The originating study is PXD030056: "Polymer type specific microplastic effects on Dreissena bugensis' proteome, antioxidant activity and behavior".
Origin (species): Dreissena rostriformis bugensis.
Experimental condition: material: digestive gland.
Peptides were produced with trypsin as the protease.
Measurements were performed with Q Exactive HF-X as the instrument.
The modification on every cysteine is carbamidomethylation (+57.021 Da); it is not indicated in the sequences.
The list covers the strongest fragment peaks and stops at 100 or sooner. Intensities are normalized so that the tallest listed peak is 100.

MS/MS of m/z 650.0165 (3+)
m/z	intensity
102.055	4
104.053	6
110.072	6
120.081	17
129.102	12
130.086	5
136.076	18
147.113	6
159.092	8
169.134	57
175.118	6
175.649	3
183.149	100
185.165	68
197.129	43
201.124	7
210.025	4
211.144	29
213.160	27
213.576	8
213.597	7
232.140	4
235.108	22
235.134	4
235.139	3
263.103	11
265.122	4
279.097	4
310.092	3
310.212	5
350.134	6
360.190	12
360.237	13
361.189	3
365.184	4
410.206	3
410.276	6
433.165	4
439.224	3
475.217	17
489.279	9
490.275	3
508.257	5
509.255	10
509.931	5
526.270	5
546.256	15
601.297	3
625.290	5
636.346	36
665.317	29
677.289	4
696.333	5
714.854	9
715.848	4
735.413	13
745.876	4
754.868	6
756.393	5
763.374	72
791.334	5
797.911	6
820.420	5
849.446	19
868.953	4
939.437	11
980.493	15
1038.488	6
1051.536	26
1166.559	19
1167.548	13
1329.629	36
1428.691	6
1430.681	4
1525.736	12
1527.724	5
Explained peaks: y1+ +K = 147.113, y3+ +GR = 360.237, y4+ +E = 489.279, y5+ +F = 636.346, y6+ +V = 735.413, y8+ +MN = 980.493, y9+ +A = 1051.536, y9++ = 526.270, y10+ +D = 1166.559, y11+ +Y = 1329.629, y11++ = 665.317, y12+ +V = 1428.691, y12++ = 714.854, y13+ +P = 1525.736, y13++ = 763.374, b2+ +IV = 213.160, b3+ +P = 310.212, y1-H2O+ = 129.102, y1-NH3+ = 130.086, y13-NH3++ = 754.868, a2+ = 185.165, int(VP-CO) = 169.134, int(PI-CO) = 183.149, int(VP) = 197.129, int(PI) = 211.144, int(YD) = 279.097, int(YDA) = 350.134, int(PVY) = 360.190, int(NVF) = 361.189, int(PVYD) = 475.217, int(PVYDA) = 546.256, immonium E = 102.055, immonium M = 104.053, immonium F = 120.081, immonium Y = 136.076
Proposed peptides:
  IVPIPVYDAMNVFEGRK (0.99)
Formula: C90H142N22O24S
Monoisotopic mass: 1947.0288 Da
Explained intensity: 75%
Bonds covered: 13 of 16
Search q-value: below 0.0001
Protein: ALIX V-shaped domain-containing protein (DPMN_056792, A0A9D4HTJ0)